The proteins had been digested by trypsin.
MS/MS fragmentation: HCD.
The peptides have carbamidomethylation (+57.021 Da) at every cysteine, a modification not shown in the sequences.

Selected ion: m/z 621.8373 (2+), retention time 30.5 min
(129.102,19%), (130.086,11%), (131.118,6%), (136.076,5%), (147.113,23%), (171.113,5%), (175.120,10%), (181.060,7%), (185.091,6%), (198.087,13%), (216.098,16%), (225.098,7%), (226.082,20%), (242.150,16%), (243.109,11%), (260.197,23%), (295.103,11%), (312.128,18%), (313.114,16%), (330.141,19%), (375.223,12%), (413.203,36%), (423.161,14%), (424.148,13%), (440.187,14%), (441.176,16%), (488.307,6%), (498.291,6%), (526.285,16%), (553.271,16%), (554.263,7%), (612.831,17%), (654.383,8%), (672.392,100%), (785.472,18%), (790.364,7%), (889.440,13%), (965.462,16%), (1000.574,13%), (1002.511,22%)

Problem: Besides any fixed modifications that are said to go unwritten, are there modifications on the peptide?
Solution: The answer is no.

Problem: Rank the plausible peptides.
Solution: QNSQIPSLDLK
Confidence in the match: 99%

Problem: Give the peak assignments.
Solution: y(1) at 147.113, y(2) at 260.197, y(3) at 375.223, y(4) at 488.307, y(6) at 672.392, y(7) at 785.472, y(9) at 1000.574, b(2) at 243.109, b(3) at 330.141, y(1)-H2O at 129.102, y(1)-NH3 at 130.086, y(6)-H2O at 654.383, b(2)-H2O at 225.098, b(2)-NH3 at 226.082, b(3)-H2O at 312.128, b(3)-NH3 at 313.114, b(4)-H2O at 440.187, b(4)-NH3 at 441.176, b(5)-H2O at 553.271, b(9)-H2O at 965.462, precursor-H2O^2 at 612.831, int. PS at 185.091, int. SQ-H2O at 198.087, int. SQ at 216.098, int. QI at 242.150, int. PSLD at 413.203, int. PSLDL at 526.285

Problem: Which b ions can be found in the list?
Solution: b2 and b3.

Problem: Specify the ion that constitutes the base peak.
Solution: m/z 672.392 is y(6): the last 6 residues (PSLDLK), charge 1+.

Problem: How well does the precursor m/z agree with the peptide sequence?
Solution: Referenced to the computed m/z of 621.8381, the error is -1.2 ppm.